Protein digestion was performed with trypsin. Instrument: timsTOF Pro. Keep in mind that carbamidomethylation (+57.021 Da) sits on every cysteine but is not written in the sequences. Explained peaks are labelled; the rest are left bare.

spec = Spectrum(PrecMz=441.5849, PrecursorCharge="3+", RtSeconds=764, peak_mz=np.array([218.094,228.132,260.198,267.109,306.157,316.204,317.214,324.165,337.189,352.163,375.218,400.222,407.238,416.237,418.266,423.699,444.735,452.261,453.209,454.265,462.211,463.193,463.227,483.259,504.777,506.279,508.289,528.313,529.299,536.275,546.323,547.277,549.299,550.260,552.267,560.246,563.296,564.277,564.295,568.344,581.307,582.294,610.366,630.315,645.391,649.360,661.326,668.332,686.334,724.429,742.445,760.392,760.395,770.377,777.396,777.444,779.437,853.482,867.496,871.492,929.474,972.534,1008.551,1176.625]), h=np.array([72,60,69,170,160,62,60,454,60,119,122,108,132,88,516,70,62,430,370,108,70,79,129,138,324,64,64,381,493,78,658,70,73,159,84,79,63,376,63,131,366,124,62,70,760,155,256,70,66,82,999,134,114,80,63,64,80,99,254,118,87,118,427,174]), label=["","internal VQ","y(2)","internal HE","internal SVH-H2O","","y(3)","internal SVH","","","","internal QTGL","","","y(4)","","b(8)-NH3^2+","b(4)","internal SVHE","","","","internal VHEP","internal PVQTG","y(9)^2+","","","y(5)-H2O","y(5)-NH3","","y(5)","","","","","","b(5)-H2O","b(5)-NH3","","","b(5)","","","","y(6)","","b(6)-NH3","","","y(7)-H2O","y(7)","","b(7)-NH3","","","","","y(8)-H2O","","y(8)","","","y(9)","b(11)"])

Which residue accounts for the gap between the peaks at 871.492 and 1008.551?
A gap of 137.059 fits histidine (H), residue mass 137.059.

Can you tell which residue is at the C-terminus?
K, lysine.

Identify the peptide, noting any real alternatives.
KSVHEPVQTGLK - secure, 99%

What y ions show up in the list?
y2, y3, y4, y5, y6, y7, y8 and y9.

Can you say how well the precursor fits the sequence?
Computed m/z 441.5857, giving -1.9 ppm error.

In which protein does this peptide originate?
ATP synthase subunit alpha (atpA, B8H5I2), residues 141 to 152.

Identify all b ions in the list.
b4, b5 and b11.